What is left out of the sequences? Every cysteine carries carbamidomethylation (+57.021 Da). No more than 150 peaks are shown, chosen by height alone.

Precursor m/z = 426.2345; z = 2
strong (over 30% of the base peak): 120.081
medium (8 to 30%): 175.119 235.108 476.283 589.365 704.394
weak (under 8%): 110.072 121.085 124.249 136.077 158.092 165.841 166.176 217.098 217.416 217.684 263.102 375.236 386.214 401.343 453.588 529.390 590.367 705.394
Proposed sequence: FDLTSLR, 0.99
Mods: none
Chemical formula: C38H62N10O12
Explained intensity: 82%
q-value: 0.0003
Residues the ladder does not order: S5-L6
Peaks accounted for: 175.12 y1, 375.24 y3, 476.28 y4, 589.37 y5, 704.39 y6, 263.10 b2, 158.09 y1-NH3, 235.11 a2, 120.08 imm(F), 121.09 imm(F) isotope, 590.37 y5 isotope, 705.39 y6 isotope

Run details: The sample was prepared from Bacillus amyloliquefaciens. The proteins were cleaved with trypsin. Source instrument: Q Exactive.